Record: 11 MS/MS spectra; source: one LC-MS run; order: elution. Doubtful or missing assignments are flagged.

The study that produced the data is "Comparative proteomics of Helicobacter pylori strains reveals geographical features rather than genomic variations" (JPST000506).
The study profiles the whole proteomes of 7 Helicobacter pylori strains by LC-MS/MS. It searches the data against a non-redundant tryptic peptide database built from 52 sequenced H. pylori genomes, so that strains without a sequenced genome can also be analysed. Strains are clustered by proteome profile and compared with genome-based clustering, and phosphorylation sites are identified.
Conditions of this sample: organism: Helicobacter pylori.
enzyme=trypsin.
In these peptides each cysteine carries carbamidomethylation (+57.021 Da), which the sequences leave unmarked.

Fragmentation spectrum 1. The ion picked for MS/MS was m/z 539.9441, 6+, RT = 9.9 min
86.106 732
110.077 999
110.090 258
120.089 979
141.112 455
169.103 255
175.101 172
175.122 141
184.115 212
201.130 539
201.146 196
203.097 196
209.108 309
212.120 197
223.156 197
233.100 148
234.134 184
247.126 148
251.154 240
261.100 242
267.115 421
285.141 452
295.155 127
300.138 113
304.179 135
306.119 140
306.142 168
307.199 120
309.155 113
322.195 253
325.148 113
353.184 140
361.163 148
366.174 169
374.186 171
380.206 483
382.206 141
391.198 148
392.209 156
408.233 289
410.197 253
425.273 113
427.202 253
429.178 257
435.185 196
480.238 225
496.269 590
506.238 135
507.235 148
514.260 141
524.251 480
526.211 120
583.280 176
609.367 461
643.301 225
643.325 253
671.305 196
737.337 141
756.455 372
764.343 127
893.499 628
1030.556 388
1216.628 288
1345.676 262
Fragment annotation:
- y1, 175.12
- y3, 425.27
- y5, 609.37
- y6, 756.46
- y7, 893.50
- y8, 1030.56
- y9, 1216.63
- y10, 1345.68
- y3-NH3, 408.23
- a2, 201.13
- PAM internal, 300.14
- PPN internal, 309.16
- PPNT internal, 410.20
- PAME internal, 429.18
- PPNTNF internal, 671.31
Candidates, best first: {"DLPPNTNFAGAIPAMEIHEWHHFLAHLR": "90%"}
Elemental formula: C149H216N42O38S
Order taken from the database: D1-H18, L24-A25, H26-L27

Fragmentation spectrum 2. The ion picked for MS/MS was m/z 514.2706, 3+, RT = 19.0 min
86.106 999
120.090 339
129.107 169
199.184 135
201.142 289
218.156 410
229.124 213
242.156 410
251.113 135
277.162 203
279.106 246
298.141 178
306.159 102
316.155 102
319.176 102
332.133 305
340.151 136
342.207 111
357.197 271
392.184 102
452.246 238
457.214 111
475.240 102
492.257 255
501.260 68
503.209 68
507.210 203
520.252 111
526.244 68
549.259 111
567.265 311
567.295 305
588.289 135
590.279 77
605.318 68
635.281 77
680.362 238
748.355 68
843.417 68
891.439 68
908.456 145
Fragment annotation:
- y2, 218.16
- y4, 452.25
- y5, 567.27
- y6, 680.36
- y8, 908.46
- b2, 242.16
- b4, 520.25
- b6, 748.36
- y5-H2O, 549.26
- y8-NH3, 891.44
- b3-NH3, 340.15
- b4-NH3, 503.21
- b7-H2O, 843.42
- LDS-H2O internal, 298.14
- LDS internal, 316.16
- IDL internal, 342.21
- DYI internal, 392.18
- DYID internal, 507.21
Candidates, best first: {"LQDYIDLLDSFAK": "99%"}
Elemental formula: C71H109N15O23
Order taken from the database: L1-Q2, D3-Y4, S10-F11, A12-K13

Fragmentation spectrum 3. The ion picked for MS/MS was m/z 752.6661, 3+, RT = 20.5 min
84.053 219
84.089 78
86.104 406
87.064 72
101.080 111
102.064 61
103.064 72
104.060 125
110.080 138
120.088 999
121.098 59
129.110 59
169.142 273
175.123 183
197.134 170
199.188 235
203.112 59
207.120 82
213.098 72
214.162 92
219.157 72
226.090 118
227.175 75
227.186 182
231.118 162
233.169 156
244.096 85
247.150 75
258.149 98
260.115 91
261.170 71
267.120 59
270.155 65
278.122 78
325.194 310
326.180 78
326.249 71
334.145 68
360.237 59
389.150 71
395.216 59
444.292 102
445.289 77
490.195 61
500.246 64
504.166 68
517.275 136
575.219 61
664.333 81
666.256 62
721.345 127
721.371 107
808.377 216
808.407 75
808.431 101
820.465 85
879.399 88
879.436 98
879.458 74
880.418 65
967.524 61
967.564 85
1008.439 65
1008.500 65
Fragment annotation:
- y1, 175.12
- y4, 517.28
- y5, 664.33
- y6, 721.37
- y7, 808.41
- y8, 879.44
- y9, 1008.50
- b2, 260.12
- b3, 389.15
- b5, 666.26
- y4-NH3, 500.25
Candidates, best first: {"MQENYDAFFTEASGFLNDR isolated at M+1": "65%", "MEENYDAFFTEASGFLNDR": "20%"}
The fragments do not clearly separate these candidates.

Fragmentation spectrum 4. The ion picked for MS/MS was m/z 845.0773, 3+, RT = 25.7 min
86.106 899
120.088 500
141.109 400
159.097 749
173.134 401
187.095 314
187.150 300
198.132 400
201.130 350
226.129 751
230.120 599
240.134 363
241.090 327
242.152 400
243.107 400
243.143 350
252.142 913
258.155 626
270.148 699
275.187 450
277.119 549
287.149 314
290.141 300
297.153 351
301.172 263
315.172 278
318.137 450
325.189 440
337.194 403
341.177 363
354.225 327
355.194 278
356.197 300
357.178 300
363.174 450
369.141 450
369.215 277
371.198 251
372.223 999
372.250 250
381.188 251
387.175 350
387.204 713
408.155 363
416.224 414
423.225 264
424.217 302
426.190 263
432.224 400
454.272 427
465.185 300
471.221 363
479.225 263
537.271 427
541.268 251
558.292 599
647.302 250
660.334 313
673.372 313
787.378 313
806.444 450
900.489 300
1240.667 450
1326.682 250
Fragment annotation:
- y3, 372.22
- y4, 558.29
- y7, 900.49
- y11, 1240.67
- b2, 201.13
- b3, 387.20
- y3-NH3, 355.19
- y4-NH3, 541.27
- b5-H2O, 647.30
- a2, 173.13
Candidates, best first: {"SLWMFEEQIEPATALTQWPQK": "90%"}
Elemental formula: C117H173N27O34S
Order taken from the database: S1-L2, M4-E10, P11-A14, L15-Q17, P19-K21

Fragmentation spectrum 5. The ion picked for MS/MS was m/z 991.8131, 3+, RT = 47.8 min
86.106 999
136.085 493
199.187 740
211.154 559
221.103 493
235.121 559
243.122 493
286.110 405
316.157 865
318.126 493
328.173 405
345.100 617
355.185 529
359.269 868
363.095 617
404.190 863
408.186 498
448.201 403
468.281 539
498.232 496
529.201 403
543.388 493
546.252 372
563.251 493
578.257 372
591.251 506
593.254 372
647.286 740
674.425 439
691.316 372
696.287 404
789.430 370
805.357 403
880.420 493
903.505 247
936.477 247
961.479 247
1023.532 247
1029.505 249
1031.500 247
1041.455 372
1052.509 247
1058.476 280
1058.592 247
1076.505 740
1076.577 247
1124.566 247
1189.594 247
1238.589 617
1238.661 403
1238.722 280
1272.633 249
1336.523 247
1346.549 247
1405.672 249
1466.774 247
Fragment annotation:
- y3, 359.27
- y5, 543.39
- y6, 674.43
- y7, 789.43
- y8, 936.48
- y9, 1023.53
- y10, 1124.57
- y12, 1238.66
- y14, 1466.77
- b10, 1076.51
- b11, 1189.59
- y24-NH3 2+, 1272.63
- b10-H2O, 1058.48
- a2, 199.19
- CSD internal, 363.10
Candidates, best first: {"LLGETLGYDNIACSDIGGTSFDMALIVK": "90%"}
Elemental formula: C130H209N31O44S2
Order taken from the database: L1-N10, A12-S14, D15-I16, A24-L25, I26-K28

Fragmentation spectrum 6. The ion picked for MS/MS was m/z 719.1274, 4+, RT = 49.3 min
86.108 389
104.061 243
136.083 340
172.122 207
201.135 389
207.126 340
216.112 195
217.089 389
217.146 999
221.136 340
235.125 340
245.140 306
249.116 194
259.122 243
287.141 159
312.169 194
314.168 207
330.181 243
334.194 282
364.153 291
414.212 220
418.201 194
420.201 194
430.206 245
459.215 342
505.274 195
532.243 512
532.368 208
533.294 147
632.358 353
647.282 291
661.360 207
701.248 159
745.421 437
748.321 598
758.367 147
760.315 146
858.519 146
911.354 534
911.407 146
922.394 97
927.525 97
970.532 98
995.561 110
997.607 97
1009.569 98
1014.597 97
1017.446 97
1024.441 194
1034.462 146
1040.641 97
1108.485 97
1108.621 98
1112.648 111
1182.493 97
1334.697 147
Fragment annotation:
- y3, 418.20
- y5, 647.28
- y6, 748.32
- y7, 911.41
- y8, 1024.44
- y10, 1182.49
- b2, 245.14
- y2-NH3, 287.14
- b12-H2O, 1334.70
Candidates, best first: {"MLSEFLLANPHVLLISAIYTNDNER": "90%"}
Elemental formula: C129H205N33O39S
Order taken from the database: M1-L2, S3-I15, S16-A17, N21-D22, N23-R25

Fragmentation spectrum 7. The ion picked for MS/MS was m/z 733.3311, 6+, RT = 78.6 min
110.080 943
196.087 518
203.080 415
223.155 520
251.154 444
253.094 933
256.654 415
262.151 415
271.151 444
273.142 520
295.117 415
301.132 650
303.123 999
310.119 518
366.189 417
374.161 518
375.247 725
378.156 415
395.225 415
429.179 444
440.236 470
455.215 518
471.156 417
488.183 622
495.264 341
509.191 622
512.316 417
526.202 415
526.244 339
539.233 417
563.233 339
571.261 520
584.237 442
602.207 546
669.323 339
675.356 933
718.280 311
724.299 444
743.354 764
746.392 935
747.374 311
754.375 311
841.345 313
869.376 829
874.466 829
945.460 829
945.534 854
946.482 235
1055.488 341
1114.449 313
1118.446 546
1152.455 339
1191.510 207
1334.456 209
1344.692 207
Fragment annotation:
- y2, 262.15
- y3, 375.25
- y4, 512.32
- y4 2+, 256.65
- y5, 675.36
- y6, 746.39
- y7, 874.47
- y8, 945.46
- y12, 1344.69
- b3, 303.12
- b4, 374.16
- b5, 488.18
- y4-NH3, 495.26
- b5-NH3, 471.16
- b6-NH3, 602.21
- HDG internal, 310.12
- IHD internal, 366.19
Candidates, best first: {"MGNANMIDSMIHDGLWDAFNDYHMGITADNVAQAYHISR": "85%", "something else": "15%"}
Elemental formula: C189H280N54O60S4
Order taken from the database: M1-N3, M6-T27, A28-V31, S38-R39

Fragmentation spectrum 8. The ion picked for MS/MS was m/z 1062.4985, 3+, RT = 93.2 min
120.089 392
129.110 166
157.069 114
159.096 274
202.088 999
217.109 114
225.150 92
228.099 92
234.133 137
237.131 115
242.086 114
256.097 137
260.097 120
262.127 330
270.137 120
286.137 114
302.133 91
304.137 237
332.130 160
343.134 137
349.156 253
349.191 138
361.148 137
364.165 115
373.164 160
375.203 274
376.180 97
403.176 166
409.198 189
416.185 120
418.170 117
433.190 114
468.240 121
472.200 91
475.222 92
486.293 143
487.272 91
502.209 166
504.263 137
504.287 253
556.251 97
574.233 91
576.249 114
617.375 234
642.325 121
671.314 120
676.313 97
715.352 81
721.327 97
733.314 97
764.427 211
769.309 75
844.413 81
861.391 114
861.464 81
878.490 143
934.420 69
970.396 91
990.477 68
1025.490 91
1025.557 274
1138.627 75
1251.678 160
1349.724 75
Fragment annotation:
- y4, 504.29
- y5, 617.38
- y6, 764.43
- y7, 878.49
- y8, 1025.56
- y9, 1138.63
- y10, 1251.68
- b2, 202.09
- b3, 349.16
- b9, 970.40
- y4-H2O, 486.29
- y4-NH3, 487.27
- y7-NH3, 861.46
- y8-H2O 2+, 504.26
- y11-NH3, 1349.72
- b3-NH3, 332.13
- GSD internal, 260.10
- LFN internal, 375.20
- NFF internal, 409.20
- imm. W, 159.10
Candidates, best first: {"SNFFNSASDVWTYGVGSDLLFNFINDKK": "90%"}
Elemental formula: C147H209N35O45
Order taken from the database: S1-N2, F4-D9, V10-D18, N25-K28

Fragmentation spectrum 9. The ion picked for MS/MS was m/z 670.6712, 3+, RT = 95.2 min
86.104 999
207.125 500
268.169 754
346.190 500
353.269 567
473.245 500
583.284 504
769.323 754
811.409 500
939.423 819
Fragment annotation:
- y3, 346.19
- y6, 769.32
- y8, 939.42
- b6, 583.28
Candidates, best first: {"DGEPLAYVLLGIMYENGR": "60%", "something else": "40%"}

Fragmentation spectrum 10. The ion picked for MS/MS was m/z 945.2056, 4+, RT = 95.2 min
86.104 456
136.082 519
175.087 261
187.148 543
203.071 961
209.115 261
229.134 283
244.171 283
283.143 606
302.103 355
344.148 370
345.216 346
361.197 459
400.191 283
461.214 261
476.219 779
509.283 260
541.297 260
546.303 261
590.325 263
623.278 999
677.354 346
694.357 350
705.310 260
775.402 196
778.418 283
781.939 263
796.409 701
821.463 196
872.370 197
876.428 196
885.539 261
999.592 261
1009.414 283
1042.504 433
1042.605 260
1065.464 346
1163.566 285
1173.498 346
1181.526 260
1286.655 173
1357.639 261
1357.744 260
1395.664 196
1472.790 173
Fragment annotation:
- y2, 244.17
- y3, 345.22
- y5, 546.30
- y7, 796.41
- b2, 203.07
- b11, 1181.53
- b13, 1395.66
- y7-H2O, 778.42
- y14-NH3 2+, 775.40
- b10-NH3, 1065.46
- b11-H2O, 1163.57
- DDA internal, 302.10
- IDD internal, 344.15
- SNTP internal, 400.19
- PTYN internal, 476.22
Candidates, best first: {"SDGTPTYNFVVTIDDALMGITDVIRGDDHLSNTPK": "60%", "something else": "40%"}

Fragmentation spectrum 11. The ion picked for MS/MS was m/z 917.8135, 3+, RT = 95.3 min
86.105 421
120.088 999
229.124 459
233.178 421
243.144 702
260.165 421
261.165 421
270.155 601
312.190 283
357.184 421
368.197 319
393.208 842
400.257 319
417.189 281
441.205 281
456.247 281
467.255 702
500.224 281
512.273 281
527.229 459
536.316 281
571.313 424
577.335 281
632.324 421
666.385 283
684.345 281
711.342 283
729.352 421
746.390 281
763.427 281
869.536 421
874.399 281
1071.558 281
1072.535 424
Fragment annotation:
- y3, 393.21
- y5, 577.34
- y8 2+, 467.26
- b2, 261.17
- b5, 632.32
- b6, 746.39
- b7, 874.40
- b9, 1072.54
- y4-CH4SO, 400.26
- b2-H2O, 243.14
- b6-NH3, 729.35
- VTTD internal, 417.19
Candidates, best first: {"FLEELNQVVSSISAVTTDLQLAVM[+15.9949]K": "90%"}
Elemental formula: C121H203N29O41S
Order taken from the database: F1-L2, E3-L5, S10-T17, D18-Q20, L21-A22, V23-K25